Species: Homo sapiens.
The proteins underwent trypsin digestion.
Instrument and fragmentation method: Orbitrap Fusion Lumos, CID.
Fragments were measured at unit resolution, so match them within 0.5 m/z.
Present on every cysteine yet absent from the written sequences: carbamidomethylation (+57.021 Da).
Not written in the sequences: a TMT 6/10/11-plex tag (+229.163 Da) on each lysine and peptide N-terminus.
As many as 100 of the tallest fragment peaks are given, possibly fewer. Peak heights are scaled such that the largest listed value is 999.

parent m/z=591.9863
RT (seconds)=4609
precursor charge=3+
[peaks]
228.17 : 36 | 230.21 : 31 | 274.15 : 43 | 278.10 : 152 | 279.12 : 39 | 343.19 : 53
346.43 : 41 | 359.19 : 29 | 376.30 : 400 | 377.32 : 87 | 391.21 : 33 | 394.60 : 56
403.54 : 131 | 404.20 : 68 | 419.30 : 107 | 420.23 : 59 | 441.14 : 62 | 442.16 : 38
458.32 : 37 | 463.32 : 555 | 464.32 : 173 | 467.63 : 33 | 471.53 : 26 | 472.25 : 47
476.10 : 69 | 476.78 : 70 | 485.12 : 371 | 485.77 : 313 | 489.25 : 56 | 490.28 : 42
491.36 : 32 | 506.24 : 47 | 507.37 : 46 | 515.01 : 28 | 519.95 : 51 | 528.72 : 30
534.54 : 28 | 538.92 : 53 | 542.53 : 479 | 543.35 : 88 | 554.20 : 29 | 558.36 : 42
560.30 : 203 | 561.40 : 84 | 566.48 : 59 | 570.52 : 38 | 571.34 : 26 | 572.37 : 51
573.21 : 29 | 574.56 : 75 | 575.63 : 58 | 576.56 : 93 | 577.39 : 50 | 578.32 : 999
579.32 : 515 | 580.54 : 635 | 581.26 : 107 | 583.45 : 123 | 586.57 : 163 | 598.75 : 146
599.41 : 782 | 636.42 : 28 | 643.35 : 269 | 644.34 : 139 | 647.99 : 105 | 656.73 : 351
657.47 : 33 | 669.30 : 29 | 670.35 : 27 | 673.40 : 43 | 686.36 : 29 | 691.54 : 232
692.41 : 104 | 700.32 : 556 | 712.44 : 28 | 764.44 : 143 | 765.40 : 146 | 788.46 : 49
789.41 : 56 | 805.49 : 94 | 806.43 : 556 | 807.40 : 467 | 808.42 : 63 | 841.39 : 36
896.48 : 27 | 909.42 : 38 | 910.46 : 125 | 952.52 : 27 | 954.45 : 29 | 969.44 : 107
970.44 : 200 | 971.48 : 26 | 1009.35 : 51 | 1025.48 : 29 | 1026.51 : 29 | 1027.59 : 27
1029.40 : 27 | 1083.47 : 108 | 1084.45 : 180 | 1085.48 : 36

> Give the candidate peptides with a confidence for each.
EVGGAYYNLDSK
Posterior probability: 99%

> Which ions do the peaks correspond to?
359.19 is b1, 376.30 is y1, 377.32 is y1 13C, 403.54 is y5(2+) or b6(2+), 458.32 is b2, 463.32 is y2, 464.32 is y2 13C, 485.12 is y6(2+) or b7(2+), 542.53 is b8(2+), 560.30 is y3-H2O, 561.40 is y3-H2O 13C, 572.37 is b4, 578.32 is y3, 598.75 is b9(2+), 643.35 is b5, 644.34 is b5 13C, 656.73 is b10(2+), 673.40 is y4-H2O, 691.54 is y4, 692.41 is y4 13C, 700.32 is b11(2+), 805.49 is y5, 806.43 is b6, 969.44 is b7, 1083.47 is b8

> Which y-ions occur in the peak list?
y1, y2, y3, y4 and y5.

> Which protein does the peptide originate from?
Josephin-1 (JOSD1, Q15040), residues 145 to 156.

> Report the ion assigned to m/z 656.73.
m/z 656.73 is b10(2+): the first 10 residues (EVGGAYYNLD), charge 2+.